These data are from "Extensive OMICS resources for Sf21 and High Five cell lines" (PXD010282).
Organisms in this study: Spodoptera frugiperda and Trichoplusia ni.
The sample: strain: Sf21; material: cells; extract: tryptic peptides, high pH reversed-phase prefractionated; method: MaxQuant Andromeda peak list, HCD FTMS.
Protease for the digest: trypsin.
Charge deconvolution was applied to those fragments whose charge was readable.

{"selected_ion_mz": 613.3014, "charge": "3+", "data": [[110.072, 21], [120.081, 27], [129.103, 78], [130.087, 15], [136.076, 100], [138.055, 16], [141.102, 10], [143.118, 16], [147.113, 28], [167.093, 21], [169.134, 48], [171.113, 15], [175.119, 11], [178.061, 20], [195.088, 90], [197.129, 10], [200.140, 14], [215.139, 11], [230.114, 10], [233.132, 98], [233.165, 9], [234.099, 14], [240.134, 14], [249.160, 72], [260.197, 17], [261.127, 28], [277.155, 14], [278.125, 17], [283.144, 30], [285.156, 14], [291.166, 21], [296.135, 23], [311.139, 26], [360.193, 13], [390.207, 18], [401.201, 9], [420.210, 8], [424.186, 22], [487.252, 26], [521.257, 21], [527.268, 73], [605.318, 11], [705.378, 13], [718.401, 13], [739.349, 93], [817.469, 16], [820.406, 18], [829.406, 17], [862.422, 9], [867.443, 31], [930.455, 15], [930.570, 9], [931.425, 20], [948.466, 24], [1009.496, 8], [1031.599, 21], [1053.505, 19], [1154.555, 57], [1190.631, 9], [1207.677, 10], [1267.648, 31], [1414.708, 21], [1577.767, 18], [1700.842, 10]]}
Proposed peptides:
1. M(+15.99)IYFLTGEKPDHASGR (high)
Mods: oxidation on M1
Chemical formula: C81H124N22O25S
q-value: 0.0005
Precursor neutral mass: 1836.882 Da
Identified fragments:
136.076,immonium Y
233.132,a(2)
739.349,y(7)
527.268,y(5)
249.160,internal IY-CO
1154.555,y(11)
1267.648,y(12)
867.443,y(8)
283.144,internal YF-CO
261.127,b(2)
120.081,immonium F
311.139,internal YF
296.135,internal HAS
424.186,b(3)
110.072,immonium H
1414.708,y(13)
1053.505,y(10)
1577.767,y(14)
390.207,y(4)
278.125,internal HAS-H2O
277.155,internal IY
360.193,b(3)-CH4SO
175.119,y(1)
215.139,internal LT
197.129,b(2)-CH4SO
401.201,internal LTGE